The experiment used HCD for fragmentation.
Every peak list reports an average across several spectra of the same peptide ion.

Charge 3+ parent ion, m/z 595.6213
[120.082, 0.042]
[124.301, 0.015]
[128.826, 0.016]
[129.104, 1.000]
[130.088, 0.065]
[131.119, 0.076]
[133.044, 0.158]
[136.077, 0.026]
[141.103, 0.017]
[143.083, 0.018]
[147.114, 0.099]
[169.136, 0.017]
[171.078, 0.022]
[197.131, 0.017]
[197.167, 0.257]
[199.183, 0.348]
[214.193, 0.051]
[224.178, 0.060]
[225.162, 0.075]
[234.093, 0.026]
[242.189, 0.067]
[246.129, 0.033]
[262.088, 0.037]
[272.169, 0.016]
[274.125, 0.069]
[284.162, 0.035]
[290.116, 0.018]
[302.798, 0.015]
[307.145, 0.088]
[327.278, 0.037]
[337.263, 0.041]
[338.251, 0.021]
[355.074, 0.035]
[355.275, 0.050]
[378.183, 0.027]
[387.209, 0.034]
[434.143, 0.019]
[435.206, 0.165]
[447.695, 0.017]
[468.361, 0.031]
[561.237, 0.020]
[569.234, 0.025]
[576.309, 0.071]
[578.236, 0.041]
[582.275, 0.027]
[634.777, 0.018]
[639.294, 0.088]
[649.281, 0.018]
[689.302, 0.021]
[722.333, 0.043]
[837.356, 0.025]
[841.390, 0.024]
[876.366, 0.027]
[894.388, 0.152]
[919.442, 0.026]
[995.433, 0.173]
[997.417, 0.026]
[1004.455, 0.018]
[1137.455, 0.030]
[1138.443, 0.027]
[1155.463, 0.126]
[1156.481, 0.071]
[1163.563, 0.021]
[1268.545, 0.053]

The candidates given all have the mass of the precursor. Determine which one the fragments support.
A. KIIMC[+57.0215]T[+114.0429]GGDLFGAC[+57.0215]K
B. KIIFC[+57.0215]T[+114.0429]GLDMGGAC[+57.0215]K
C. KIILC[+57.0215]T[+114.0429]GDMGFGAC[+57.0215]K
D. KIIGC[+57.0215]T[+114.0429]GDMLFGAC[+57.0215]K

The answer is C. b and y ions that find a matching peak: 7 for A, 6 for B, 9 for C and 7 for D.

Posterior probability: 99%
Fragment matches: imm(F) = 120.08, y(1)-H2O = 129.10, y(1)-NH3 = 130.09, imm(C(cam)) = 133.04, y(1) = 147.11, b(3)-H2O^2 = 169.14, a(2) = 214.19, b(2)-H2O = 224.18, b(2)-NH3 = 225.16, b(2) = 242.19, y(2)-NH3 = 290.12, y(2) = 307.15, a(3) = 327.28, b(3)-H2O = 337.26, b(3)-NH3 = 338.25, b(3) = 355.28, y(3) = 378.18, internal-ILC[+57.0215] = 387.21, y(4) = 435.21, b(4) = 468.36, y(5) = 582.28, y(6) = 639.29